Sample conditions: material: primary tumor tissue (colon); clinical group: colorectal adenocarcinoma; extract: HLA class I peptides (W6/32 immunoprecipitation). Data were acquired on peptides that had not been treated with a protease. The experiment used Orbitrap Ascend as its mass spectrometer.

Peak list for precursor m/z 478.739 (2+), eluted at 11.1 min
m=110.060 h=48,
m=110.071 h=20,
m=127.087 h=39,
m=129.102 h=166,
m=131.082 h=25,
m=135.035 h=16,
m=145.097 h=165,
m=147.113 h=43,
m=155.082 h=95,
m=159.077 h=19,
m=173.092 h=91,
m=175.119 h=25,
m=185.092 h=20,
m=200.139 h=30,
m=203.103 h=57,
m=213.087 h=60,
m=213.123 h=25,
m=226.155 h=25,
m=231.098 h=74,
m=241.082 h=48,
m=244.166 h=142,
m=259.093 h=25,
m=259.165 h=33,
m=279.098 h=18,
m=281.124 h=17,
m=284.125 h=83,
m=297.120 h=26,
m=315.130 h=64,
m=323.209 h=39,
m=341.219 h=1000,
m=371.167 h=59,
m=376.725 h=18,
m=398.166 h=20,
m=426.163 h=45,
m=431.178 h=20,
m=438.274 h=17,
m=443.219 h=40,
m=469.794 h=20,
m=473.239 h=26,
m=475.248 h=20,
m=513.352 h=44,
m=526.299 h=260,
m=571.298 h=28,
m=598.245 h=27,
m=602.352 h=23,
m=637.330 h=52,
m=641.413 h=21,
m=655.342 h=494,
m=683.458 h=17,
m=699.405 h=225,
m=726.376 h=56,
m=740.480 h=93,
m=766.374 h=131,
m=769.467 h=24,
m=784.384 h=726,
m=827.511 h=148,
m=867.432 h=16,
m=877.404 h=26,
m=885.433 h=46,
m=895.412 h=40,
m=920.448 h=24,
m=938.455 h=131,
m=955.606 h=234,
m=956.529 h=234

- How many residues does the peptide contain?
  It contains 9 residues.

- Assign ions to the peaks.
  147.11 (y1), 244.17 (y2), 341.22 (y3), 526.30 (y5), 655.34 (y6), 784.38 (y7), 885.43 (y8), 443.22 (y8^2+), 173.09 (b2), 431.18 (b4), 129.10 (y1-H2O), 226.16 (y2-H2O), 323.21 (y3-H2O), 637.33 (y6-H2O), 766.37 (y7-H2O), 155.08 (b2-H2O), 284.13 (b3-H2O), 598.25 (b6-H2O), 145.10 (a2), 203.10 (TE-CO internal), 213.09 (TE-H2O internal), 231.10 (TE internal), 241.08 (EE-H2O internal), 259.09 (EE internal), 297.12 (EGQ-H2O internal), 315.13 (EGQ internal)

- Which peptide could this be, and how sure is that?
  ATEEGQPPK (high)

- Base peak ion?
  The peak at m/z 341.219 is assigned to y3, which represents the last 3 residues (PPK), charge 1+.